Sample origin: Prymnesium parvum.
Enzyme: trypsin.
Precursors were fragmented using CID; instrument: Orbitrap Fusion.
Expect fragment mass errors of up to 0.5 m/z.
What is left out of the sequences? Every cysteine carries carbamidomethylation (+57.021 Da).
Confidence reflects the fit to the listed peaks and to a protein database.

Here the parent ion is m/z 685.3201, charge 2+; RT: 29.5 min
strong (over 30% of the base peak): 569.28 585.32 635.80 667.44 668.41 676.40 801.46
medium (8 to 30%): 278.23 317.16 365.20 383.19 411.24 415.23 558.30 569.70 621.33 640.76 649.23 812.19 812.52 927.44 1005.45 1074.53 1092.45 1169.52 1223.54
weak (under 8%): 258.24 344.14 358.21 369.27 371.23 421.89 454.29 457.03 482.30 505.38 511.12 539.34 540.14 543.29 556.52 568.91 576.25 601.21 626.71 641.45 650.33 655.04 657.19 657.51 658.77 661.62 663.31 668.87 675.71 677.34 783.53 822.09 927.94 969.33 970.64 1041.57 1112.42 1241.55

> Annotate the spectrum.
258.24 b3; 278.23 y2; 365.20 y3; 415.23 a5; 558.30 b6; 569.28 y5; 585.32 y11(2+); 635.80 y12(2+); 676.40 precursor-H2O(2+); 801.46 b8; 812.52 y7; 927.44 y8; 1005.45 b10; 1074.53 b11-H2O; 1092.45 b11; 1112.42 y10; 1169.52 y11; 1223.54 b12

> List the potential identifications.
VTGGQDKDGFSMK (prob. 99%)

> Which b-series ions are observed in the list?
b3, b6, b8, b10, b11 and b12.